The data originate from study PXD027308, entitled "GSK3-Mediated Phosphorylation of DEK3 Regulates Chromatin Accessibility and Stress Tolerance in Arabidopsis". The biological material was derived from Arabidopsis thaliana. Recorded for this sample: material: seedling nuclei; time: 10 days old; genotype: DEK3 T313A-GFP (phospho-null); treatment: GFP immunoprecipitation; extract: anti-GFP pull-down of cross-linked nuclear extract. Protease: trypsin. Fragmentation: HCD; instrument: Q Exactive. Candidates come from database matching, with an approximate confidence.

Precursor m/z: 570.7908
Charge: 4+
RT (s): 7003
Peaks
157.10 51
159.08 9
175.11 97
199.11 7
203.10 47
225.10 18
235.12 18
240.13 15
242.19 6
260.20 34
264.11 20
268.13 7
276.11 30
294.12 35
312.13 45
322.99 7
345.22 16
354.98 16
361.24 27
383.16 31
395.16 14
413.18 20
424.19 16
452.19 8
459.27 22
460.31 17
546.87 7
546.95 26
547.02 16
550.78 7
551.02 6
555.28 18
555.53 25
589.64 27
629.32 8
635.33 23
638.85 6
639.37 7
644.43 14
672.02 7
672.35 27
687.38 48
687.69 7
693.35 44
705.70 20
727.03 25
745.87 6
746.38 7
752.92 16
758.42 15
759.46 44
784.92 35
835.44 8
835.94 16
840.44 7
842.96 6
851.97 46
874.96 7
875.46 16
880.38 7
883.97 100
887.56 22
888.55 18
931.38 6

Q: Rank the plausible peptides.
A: TTSSHPTYEEM[+15.9949]IKDAIVTLK
Reliability: 0.99
Also possible: none found

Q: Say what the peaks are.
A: 260.20 is y2, 361.24 is y3, 460.31 is y4, 644.43 is y6, 759.46 is y7, 887.56 is y8, 638.85 is y11^2, 784.92 is y13^2, 835.44 is y14^2, 883.97 is y15^2, 589.64 is y15^3, 635.33 is y16^3, 693.35 is y18^3, 727.03 is y19^3, 203.10 is b2, 242.19 is y2-18, 752.92 is y13-64^2, 851.97 is y15-64^2, 874.96 is y15-18^2, 875.46 is y15-17^2, 175.11 is a2, 199.11 is int. PT, 225.10 is int. SH, 235.12 is int. HP, 294.12 is int. SSH-18, 312.13 is int. SSH, 413.18 is int. TSSH, 835.94 is y14^2 iso1

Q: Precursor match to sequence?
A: Error -0.6 ppm vs. calculated m/z 570.7912.

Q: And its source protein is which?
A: Histone H1.2 (At2g30620, P26569), residues 58 to 77; number of other genes with the same peptide: 2.

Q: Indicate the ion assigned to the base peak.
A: m/z 883.97 corresponds to y15^2, i.e. the last 15 residues (PTYEEMIKDAIVTLK), charge 2+.

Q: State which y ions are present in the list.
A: y2, y3, y4, y6, y7, y8, y11, y13, y14, y15, y16, y18 and y19.